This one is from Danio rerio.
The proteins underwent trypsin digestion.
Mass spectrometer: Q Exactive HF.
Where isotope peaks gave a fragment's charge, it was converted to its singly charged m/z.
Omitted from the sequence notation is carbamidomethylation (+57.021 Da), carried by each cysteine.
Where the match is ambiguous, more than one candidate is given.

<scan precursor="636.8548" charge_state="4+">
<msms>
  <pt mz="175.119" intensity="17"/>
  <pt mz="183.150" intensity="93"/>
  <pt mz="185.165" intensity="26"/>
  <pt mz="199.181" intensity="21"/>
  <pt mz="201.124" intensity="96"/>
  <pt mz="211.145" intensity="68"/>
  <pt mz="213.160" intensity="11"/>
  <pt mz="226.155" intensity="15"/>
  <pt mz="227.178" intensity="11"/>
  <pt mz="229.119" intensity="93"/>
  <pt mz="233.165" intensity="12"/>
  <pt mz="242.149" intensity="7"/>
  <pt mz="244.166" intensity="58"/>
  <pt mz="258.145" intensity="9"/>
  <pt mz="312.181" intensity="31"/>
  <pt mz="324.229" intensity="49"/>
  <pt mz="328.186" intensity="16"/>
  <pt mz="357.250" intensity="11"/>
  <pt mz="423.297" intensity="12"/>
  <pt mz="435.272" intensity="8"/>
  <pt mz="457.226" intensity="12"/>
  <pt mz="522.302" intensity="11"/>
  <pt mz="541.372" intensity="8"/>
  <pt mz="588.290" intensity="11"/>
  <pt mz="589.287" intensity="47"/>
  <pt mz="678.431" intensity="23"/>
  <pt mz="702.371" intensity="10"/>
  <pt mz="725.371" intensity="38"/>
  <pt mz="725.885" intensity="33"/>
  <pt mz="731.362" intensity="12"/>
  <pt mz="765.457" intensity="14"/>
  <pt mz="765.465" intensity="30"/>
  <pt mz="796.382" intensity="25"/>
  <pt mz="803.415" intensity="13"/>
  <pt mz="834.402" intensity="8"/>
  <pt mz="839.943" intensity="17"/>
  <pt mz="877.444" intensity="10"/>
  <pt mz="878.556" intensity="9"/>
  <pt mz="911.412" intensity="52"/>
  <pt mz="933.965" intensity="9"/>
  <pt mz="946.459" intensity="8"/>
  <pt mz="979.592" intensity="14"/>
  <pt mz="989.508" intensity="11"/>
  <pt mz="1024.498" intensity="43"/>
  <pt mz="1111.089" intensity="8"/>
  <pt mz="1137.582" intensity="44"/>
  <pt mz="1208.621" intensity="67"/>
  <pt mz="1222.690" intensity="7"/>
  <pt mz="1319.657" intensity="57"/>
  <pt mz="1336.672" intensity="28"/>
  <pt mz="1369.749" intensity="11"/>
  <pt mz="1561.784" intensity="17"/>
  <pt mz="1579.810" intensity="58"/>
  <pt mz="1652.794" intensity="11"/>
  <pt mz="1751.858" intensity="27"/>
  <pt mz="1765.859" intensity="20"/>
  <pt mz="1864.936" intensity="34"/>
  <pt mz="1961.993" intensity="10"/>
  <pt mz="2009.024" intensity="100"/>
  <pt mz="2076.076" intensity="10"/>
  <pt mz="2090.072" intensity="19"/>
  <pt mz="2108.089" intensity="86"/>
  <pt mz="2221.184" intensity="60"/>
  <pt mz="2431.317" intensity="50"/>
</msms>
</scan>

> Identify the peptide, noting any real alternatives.
IPILVGTTNHEFGWTLSHAILPK 99%

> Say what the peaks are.
- a_2, 183.150
- b_2, 211.145
- y_2-H2O, 226.155
- y_2, 244.166
- internal-VGT, 258.145
- b_3, 324.229
- y_3, 357.250
- internal-PILV, 423.297
- internal-HAIL, 435.272
- y_5, 541.372
- y_6, 678.431
- y_7, 765.465
- y_8, 878.556
- y_9, 979.592
- y_20^2, 1111.089
- y_11, 1222.690
- y_18, 2009.024
- y_19-H2O, 2090.072
- y_19, 2108.089
- y_20, 2221.184
- y_22, 2431.317

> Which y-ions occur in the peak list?
y2, y3, y5, y6, y7, y8, y9, y11, y18, y19, y20 and y22.

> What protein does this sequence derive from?
Carboxylic ester hydrolase (ces3, Q1LUZ9), residues 330 to 352.